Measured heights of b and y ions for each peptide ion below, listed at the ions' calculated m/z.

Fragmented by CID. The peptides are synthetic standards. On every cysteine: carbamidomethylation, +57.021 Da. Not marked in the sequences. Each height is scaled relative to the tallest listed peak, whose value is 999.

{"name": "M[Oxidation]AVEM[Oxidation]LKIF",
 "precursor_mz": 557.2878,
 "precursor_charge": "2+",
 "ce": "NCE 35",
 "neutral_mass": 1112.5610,
 "ions": [[166.086,60,"y1"],[219.080,110,"b2"],[279.170,270,"y2"],[318.148,170,"b3"],[407.265,100,"y3"],[418.206,270,"b7++"],[447.191,40,"b4"],[448.252,10,"y7++"],[474.748,999,"b8++"],[483.770,20,"y8++"],[520.349,50,"y4"],[594.226,50,"b5"],[667.385,60,"y5"],[707.310,230,"b6"],[796.427,270,"y6"],[835.405,629,"b7"],[895.496,120,"y7"],[948.489,240,"b8"]]}

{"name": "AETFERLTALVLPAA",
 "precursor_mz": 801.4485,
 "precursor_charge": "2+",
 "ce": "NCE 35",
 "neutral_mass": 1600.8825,
 "ions": [[258.145,200,"y3"],[371.229,500,"y4"],[470.297,50,"y5"],[566.803,30,"b10++"],[577.351,10,"y11++"],[583.381,70,"y6"],[616.338,160,"b11++"],[650.885,40,"y12++"],[654.419,50,"y7"],[672.880,150,"b12++"],[701.409,20,"y13++"],[721.406,120,"b13++"],[734.347,20,"b6"],[755.466,30,"y8"],[756.925,230,"b14++"],[765.930,70,"y14++"],[847.431,20,"b7"],[948.479,50,"b8"],[1019.516,130,"b9"],[1132.600,190,"b10"],[1231.668,999,"b11"],[1344.752,589,"b12"]]}

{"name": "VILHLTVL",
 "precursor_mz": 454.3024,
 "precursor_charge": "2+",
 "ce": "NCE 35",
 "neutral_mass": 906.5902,
 "ions": [[132.102,150,"y1"],[213.160,140,"b2"],[231.170,220,"y2"],[232.155,30,"b4++"],[288.697,20,"b5++"],[326.244,30,"b3"],[332.218,40,"y3"],[339.221,40,"b6++"],[348.226,10,"y6++"],[388.755,410,"b7++"],[404.768,60,"y7++"],[445.302,769,"y4"],[463.303,30,"b4"],[576.387,40,"b5"],[582.361,40,"y5"],[677.434,300,"b6"],[695.445,320,"y6"],[776.503,999,"b7"]]}

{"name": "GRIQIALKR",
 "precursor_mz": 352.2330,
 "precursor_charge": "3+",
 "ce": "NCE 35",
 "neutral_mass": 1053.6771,
 "ions": [[175.119,180,"y1"],[208.653,80,"y3++"],[214.130,120,"b2"],[228.140,90,"b4++"],[244.171,220,"y4++"],[284.682,90,"b5++"],[300.713,130,"y5++"],[303.214,330,"y2"],[320.200,90,"b6++"],[327.214,70,"b3"],[364.742,10,"y6++"],[416.298,999,"y3"],[421.285,60,"y7++"],[455.272,709,"b4"],[487.335,769,"y4"],[568.357,280,"b5"],[600.419,100,"y5"],[639.394,100,"b6"],[752.478,20,"b7"]]}

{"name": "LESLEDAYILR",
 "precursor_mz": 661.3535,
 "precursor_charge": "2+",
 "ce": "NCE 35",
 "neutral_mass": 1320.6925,
 "ions": [[243.134,200,"b2"],[288.203,130,"y2"],[330.166,100,"b3"],[401.287,220,"y3"],[443.250,50,"b4"],[540.290,90,"y9++"],[564.350,270,"y4"],[572.293,80,"b5"],[604.812,40,"y10++"],[635.388,170,"y5"],[687.320,60,"b6"],[750.414,480,"y6"],[758.357,90,"b7"],[879.457,549,"y7"],[921.420,100,"b8"],[992.541,160,"y8"],[1034.504,90,"b9"],[1079.573,999,"y9"],[1147.588,70,"b10"],[1208.616,20,"y10"]]}

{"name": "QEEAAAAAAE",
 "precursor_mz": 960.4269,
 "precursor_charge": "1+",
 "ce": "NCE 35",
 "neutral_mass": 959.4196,
 "ions": [[387.151,20,"b3"],[432.209,20,"y5"],[458.188,30,"b4"],[503.246,20,"y6"],[529.225,50,"b5"],[574.283,20,"y7"],[600.262,140,"b6"],[671.299,380,"b7"],[703.326,20,"y8"],[742.337,879,"b8"],[813.374,999,"b9"]]}

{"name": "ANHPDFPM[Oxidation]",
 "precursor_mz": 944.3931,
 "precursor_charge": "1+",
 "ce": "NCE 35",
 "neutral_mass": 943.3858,
 "ions": [[263.106,20,"y2"],[323.146,80,"b3"],[410.174,70,"y3"],[420.199,10,"b4"],[525.201,30,"y4"],[535.226,210,"b5"],[622.254,739,"y5"],[682.294,999,"b6"],[759.313,210,"y6"],[779.347,270,"b7"]]}

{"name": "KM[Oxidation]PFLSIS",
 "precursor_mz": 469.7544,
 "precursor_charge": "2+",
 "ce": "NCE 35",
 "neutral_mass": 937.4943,
 "ions": [[219.134,151,"y2"],[260.633,30,"b4++"],[276.138,182,"b2"],[306.166,121,"y3"],[417.233,999,"b7++"],[419.250,121,"y4"],[520.259,91,"b4"],[633.343,394,"b5"],[663.371,303,"y6"],[720.375,666,"b6"],[833.459,515,"b7"]]}

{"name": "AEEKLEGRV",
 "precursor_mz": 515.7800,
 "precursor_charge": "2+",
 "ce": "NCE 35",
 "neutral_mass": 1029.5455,
 "ions": [[201.087,182,"b2"],[286.158,34,"b5++"],[330.130,136,"b3"],[331.209,363,"y3"],[350.679,57,"b6++"],[351.219,170,"y6++"],[379.190,23,"b7++"],[415.740,999,"y7++"],[457.241,284,"b8++"],[458.225,976,"b4"],[460.251,511,"y4"],[480.261,726,"y8++"],[571.309,159,"b5"],[573.336,749,"y5"],[700.351,216,"b6"],[701.430,238,"y6"],[757.373,11,"b7"],[830.473,170,"y7"]]}

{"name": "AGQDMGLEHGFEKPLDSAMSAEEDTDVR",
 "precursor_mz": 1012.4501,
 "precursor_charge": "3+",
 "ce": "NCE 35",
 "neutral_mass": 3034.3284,
 "ions": [[372.151,30,"b4"],[490.262,80,"y4"],[498.714,10,"b10++"],[503.192,20,"b5"],[511.225,10,"y9++"],[560.213,20,"b6"],[605.289,50,"y5"],[612.264,50,"y11++"],[636.769,20,"b12++"],[655.780,30,"y12++"],[673.297,30,"b7"],[700.817,40,"b13++"],[713.294,20,"y13++"],[734.332,120,"y6"],[749.343,30,"b14++"],[769.836,10,"y14++"],[802.340,40,"b8"],[805.885,50,"b15++"],[818.362,140,"y15++"],[863.374,519,"y7"],[882.409,190,"y16++"],[906.915,150,"b17++"],[934.411,290,"y8"],[939.399,200,"b9"],[942.433,190,"b18++"],[946.931,70,"y17++"],[996.420,70,"b10"],[1020.465,10,"y18++"],[1021.443,260,"y9"],[1048.976,170,"y19++"],[1051.469,90,"b20++"],[1086.988,60,"b21++"],[1117.505,240,"y20++"],[1143.489,140,"b11"],[1151.509,140,"b22++"],[1152.484,380,"y10"],[1182.026,130,"y21++"],[1216.031,200,"b23++"],[1223.521,150,"y11"],[1238.568,90,"y22++"],[1267.079,140,"y23++"],[1272.531,320,"b12"],[1273.544,430,"b24++"],[1310.553,400,"y12"],[1324.068,40,"b25++"],[1332.599,160,"y24++"],[1381.581,999,"b26++"],[1390.113,50,"y25++"],[1400.626,240,"b13"],[1425.580,130,"y13"],[1431.116,30,"b27++"],[1538.664,30,"y14"],[1610.763,20,"b15"],[1635.717,160,"y15"],[1725.790,40,"b16"],[1763.812,10,"y16"]]}

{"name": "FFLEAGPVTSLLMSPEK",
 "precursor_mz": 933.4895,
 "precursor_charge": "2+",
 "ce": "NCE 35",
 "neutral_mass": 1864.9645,
 "ions": [[295.144,70,"b2"],[373.208,130,"y3"],[408.228,80,"b3"],[460.240,220,"y4"],[537.271,120,"b4"],[552.802,20,"y10++"],[591.281,110,"y5"],[608.308,150,"b5"],[665.329,200,"b6"],[704.365,90,"y6"],[729.879,30,"y14++"],[762.382,10,"b7"],[786.421,390,"y15++"],[817.449,40,"y7"],[859.955,40,"y16++"],[861.451,90,"b8"],[904.481,120,"y8"],[962.498,40,"b9"],[1005.529,200,"y9"],[1049.530,30,"b10"],[1104.597,20,"y10"],[1162.614,50,"b11"],[1201.650,779,"y11"],[1258.671,999,"y12"],[1275.698,60,"b12"],[1329.708,450,"y13"],[1406.739,130,"b13"],[1458.751,190,"y14"],[1493.771,100,"b14"],[1571.835,40,"y15"]]}

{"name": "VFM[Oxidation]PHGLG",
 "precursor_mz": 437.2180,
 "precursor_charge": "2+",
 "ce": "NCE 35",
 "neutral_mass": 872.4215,
 "ions": [[189.123,30,"y2"],[246.145,30,"y3"],[247.144,340,"b2"],[314.150,100,"y6++"],[314.649,30,"b5++"],[343.160,20,"b6++"],[383.204,160,"y4"],[387.684,280,"y7++"],[394.180,430,"b3"],[399.702,420,"b7++"],[480.257,719,"y5"],[627.292,999,"y6"],[628.291,320,"b5"],[685.313,30,"b6"],[774.360,170,"y7"]]}

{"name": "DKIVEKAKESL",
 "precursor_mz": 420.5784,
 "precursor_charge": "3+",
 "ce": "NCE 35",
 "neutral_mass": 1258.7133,
 "ions": [[132.102,70,"y1"],[219.134,70,"y2"],[244.129,123,"b2"],[274.158,70,"y5++"],[338.205,263,"y6++"],[348.177,35,"y3"],[357.213,140,"b3"],[402.727,158,"y7++"],[452.261,473,"y8++"],[456.282,175,"b4"],[476.271,123,"y4"],[508.803,999,"y9++"],[521.301,123,"b9++"],[547.309,614,"y5"],[564.817,438,"b10++"],[572.850,88,"y10++"],[585.324,158,"b5"],[675.404,123,"y6"],[713.419,35,"b6"],[804.446,88,"y7"],[903.515,35,"y8"]]}

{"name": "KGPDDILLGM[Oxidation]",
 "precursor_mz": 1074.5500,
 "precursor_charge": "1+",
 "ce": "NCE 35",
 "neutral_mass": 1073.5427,
 "ions": [[398.203,160,"b4"],[449.243,30,"y4"],[513.230,190,"b5"],[562.327,40,"y5"],[626.314,200,"b6"],[677.354,20,"y6"],[739.398,410,"b7"],[852.483,999,"b8"],[889.434,80,"y8"],[909.504,529,"b9"],[946.455,300,"y9"]]}